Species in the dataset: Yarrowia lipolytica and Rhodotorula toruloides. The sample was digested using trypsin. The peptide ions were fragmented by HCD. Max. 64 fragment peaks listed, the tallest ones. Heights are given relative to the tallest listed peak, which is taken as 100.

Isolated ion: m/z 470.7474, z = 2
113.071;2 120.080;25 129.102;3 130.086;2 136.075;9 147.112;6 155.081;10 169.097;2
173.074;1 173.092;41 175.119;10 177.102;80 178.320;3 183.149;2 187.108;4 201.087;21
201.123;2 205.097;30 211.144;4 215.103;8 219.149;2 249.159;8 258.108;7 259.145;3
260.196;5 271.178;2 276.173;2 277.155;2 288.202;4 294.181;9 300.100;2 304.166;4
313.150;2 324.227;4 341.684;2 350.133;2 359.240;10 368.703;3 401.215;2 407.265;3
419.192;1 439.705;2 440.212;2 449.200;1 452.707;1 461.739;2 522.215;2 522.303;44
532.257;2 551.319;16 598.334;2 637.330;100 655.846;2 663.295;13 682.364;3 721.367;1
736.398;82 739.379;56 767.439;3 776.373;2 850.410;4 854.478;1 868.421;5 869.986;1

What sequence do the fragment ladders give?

Precursor m/z 470.7474, charge 2+, neutral mass 939.480 Da.

y ions: C-terminus first, starting mass water plus a proton (19.018):
y1 175.119: +156.101 = R
y2 288.202: +113.083 = L/I
y3 359.240: +71.038 = A
y4 522.303: +163.063 = Y
y5 637.330: +115.027 = D
y6 736.398: +99.068 = V
What remains between the final y ion and the whole peptide (MH+)? 204.09 = possibly F + G

For the b series, read from the N-terminus and start from a proton (1.007):
b2 205.097: +204.090 = possibly F + G
b3 304.166: +99.069 = V
b4 419.192: +115.026 = D

Together the steps give <204.090>VDYALR, with each open stretch written as its mass. Each L may be isoleucine.

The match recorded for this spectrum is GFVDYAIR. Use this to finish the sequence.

204.090 Da is GF, whose residues add up to 204.090.
Total: 939.481 Da calculated, 939.480 Da from the precursor.

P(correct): 0.99
Marked peaks:
m/z 175.12: y1
m/z 288.20: y2
m/z 359.24: y3
m/z 522.30: y4
m/z 637.33: y5
m/z 736.40: y6
m/z 368.70: y6++
m/z 205.10: b2
m/z 304.17: b3
m/z 419.19: b4
m/z 271.18: y2-NH3
m/z 177.10: a2
m/z 276.17: a3
m/z 461.74: precursor-H2O++
m/z 187.11: int VD-CO
m/z 215.10: int VD
m/z 350.13: int DYA
m/z 449.20: int VDYA
m/z 120.08: immonium F
m/z 136.08: immonium Y
Apparently also in the isolation window: AEGMGSLFK [z=2] - y1 147.11, b2 201.09, b3 258.11, y2 294.18, y3 407.27, y5 551.32, y6 682.36, y7 739.38, y8 868.42